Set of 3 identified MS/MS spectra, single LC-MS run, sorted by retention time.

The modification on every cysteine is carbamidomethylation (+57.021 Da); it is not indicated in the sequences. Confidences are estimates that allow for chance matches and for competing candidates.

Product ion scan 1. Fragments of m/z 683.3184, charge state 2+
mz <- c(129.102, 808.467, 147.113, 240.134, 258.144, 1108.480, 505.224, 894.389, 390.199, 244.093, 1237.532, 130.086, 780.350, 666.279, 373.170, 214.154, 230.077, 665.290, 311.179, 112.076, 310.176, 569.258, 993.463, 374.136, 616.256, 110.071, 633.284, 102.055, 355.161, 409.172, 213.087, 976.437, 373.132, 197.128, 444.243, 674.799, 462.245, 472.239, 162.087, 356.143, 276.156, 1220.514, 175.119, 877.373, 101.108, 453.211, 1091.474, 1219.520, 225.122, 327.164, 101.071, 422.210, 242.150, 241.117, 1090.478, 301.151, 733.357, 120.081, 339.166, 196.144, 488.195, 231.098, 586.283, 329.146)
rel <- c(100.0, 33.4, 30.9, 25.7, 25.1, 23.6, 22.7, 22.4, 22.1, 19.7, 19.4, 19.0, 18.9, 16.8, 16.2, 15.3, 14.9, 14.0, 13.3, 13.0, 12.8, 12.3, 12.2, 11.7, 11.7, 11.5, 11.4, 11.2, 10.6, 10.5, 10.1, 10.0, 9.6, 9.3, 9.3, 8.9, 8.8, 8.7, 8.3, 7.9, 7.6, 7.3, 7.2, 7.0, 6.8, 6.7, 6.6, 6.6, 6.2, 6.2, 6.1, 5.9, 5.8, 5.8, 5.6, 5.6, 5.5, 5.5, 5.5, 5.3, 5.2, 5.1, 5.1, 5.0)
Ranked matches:
1) KEDVNFQDNEK: high, 99%
Molecular formula: C57H88N16O23
Precursor mass error: +1.0 ppm
Protein: Serine/threonine-protein phosphatase 6 regulatory ankyrin repeat subunit A (ANKRD28, O15084)
Residues: 31-41
Order not shown by the fragments: none
What each peak is:
| m/z | ion |
|---|---|
| 101.071 | imm Q |
| 101.108 | a1 |
| 102.055 | imm E |
| 120.081 | imm F |
| 129.102 | y1-H2O |
| 130.086 | y1-NH3 |
| 147.113 | y1 |
| 230.077 | internal-DN |
| 240.134 | b2-H2O |
| 241.117 | b2-NH3 |
| 244.093 | internal-QD |
| 258.144 | b2 |
| 276.156 | y2 |
| 329.146 | internal-DVN |
| 355.161 | b3-H2O |
| 356.143 | b3-NH3 |
| 373.170 | b3 |
| 390.199 | y3 |
| 444.243 | a4 |
| 472.239 | b4 |
| 488.195 | y4-NH3 |
| 505.224 | y4 |
| 569.258 | b5-NH3 |
| 586.283 | b5 |
| 616.256 | y5-NH3 |
| 633.284 | y5 |
| 674.799 | p-NH3²⁺ |
| 733.357 | b6 |
| 780.350 | y6 |
| 877.373 | y7-NH3 |
| 894.389 | y7 |
| 976.437 | b8 |
| 993.463 | y8 |
| 1090.478 | b9 |
| 1091.474 | b9 M+1 |
| 1108.480 | y9 |
| 1219.520 | b10 |
| 1220.514 | y10-NH3 |
| 1237.532 | y10 |

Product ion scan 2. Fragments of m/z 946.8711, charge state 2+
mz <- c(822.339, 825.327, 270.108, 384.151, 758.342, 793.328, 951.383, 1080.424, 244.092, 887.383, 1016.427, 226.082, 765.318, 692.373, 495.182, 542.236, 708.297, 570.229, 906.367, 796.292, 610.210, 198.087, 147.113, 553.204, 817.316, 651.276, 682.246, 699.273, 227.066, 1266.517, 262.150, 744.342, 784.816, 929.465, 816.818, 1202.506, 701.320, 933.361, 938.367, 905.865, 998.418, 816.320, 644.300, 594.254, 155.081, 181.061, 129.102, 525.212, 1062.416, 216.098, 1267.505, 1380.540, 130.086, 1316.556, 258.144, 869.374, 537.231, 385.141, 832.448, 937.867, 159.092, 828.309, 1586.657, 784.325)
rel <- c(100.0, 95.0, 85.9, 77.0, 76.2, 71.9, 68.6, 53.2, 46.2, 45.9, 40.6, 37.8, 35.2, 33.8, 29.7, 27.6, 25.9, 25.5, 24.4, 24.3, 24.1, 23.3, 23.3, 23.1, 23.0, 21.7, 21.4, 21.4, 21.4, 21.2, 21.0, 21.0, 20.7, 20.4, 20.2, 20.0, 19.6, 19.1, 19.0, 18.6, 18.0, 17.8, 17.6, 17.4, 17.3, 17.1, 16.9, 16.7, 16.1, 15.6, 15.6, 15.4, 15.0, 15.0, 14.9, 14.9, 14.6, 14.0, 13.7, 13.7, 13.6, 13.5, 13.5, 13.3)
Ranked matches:
1) QDPGDNWEEGGGGGGGM[Oxidation]EK: high, 99%
Molecular formula: C75H109N23O33S
Precursor mass error: -0.1 ppm
Protein: Protein CDV3 homolog (CDV3, Q9UKY7)
Residues: 118-136
Order not shown by the fragments: Q1-D2, P3-D5, N6-W7, G15-E18
What each peak is:
| m/z | ion |
|---|---|
| 129.102 | y1-H2O |
| 130.086 | y1-NH3 |
| 147.113 | y1 |
| 155.081 | internal-PG |
| 159.092 | imm W |
| 216.098 | a2 |
| 226.082 | b2-H2O |
| 227.066 | b2-NH3 |
| 244.092 | b2 |
| 258.144 | y2-H2O |
| 270.108 | internal-DPG |
| 384.151 | internal-PGDN |
| 495.182 | b5-H2O |
| 537.231 | y5 |
| 570.229 | internal-PGDNW |
| 594.254 | y6 |
| 610.210 | b6-NH3 |
| 644.300 | y8-CH4SO |
| 651.276 | y7 |
| 699.273 | internal-PGDNWE |
| 701.320 | y9-CH4SO |
| 708.297 | y8 |
| 758.342 | y10-CH4SO |
| 765.318 | y9 |
| 793.328 | y17-CH4SO²⁺ |
| 796.292 | b7-NH3 |
| 816.320 | y17-H2O²⁺ |
| 816.818 | y17-NH3²⁺ |
| 817.316 | y17-NH3²⁺ M+1 |
| 822.339 | y10 |
| 825.327 | y17²⁺ |
| 887.383 | y11-CH4SO |
| 937.867 | p-H2O²⁺ |
| 938.367 | p-H2O²⁺ M+1 |
| 951.383 | y11 |
| 1016.427 | y12-CH4SO |
| 1062.416 | y12-H2O |
| 1080.424 | y12 |
| 1202.506 | y13-CH4SO |
| 1316.556 | y14-CH4SO |
| 1380.540 | y14 |

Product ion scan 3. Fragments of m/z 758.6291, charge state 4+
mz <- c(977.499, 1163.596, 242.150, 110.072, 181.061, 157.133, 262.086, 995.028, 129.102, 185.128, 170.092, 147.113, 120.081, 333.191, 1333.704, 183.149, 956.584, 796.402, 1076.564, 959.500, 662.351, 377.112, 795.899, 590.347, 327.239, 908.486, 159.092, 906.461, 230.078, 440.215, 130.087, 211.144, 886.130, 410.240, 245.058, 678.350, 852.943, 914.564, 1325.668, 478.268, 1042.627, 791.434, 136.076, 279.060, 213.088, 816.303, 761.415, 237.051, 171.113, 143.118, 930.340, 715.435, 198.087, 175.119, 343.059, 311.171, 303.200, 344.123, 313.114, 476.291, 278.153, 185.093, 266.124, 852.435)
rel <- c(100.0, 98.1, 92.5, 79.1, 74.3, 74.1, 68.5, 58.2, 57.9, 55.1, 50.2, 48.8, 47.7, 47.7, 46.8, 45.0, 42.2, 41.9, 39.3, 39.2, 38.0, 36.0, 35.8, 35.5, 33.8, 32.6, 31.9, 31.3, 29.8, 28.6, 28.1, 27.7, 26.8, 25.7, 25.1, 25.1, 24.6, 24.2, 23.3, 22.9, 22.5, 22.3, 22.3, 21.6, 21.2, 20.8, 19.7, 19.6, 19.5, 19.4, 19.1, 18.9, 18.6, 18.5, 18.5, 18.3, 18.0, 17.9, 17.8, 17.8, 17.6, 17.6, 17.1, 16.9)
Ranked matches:
1) NM[Oxidation]DPLNDNIATLLHQSSDKFVSELWK: fairly high, 90%
Molecular formula: C133H207N35O44S
Precursor mass error: +3.8 ppm
Protein: Myosin-9 (MYH9, P35579)
Residues: 588-613
Order not shown by the fragments: N1-M2, P4-I9, T11-L12, H14-Q15, S16-K19, S22-L24
What each peak is:
| m/z | ion |
|---|---|
| 110.072 | imm H |
| 120.081 | imm F |
| 129.102 | y1-H2O |
| 130.087 | y1-NH3 |
| 147.113 | y1 |
| 159.092 | imm W |
| 198.087 | b2-CH4SO |
| 245.058 | b2-NH3 |
| 262.086 | b2 |
| 313.114 | b3-CH4SO |
| 333.191 | y2 |
| 377.112 | b3 |
| 440.215 | internal-DPLN |
| 662.351 | y5 |
| 761.415 | y6 |
| 795.899 | y13²⁺ |
| 796.402 | y13²⁺ M+1 |
| 852.435 | y14²⁺ |
| 852.943 | y14²⁺ M+1 |
| 908.486 | y7 |
| 959.500 | y16²⁺ |
| 995.028 | y17²⁺ |
| 1325.668 | y11 |

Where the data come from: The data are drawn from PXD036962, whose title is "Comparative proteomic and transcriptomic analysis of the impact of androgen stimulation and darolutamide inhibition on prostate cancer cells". Source species: Homo sapiens. Androgen-sensitive VCaP prostate cancer cells were stimulated with the synthetic androgen R1881 and treated with the AR antagonist darolutamide, and profiled by label-free proteomics at two time points. The study compares protein responses with transcript responses to androgen stimulation and AR inhibition. Sample details: strain: VCaP; material: prostate cancer cell line. The proteins underwent trypsin digestion. The instrument was Q Exactive Plus, and the fragmentation method was HCD.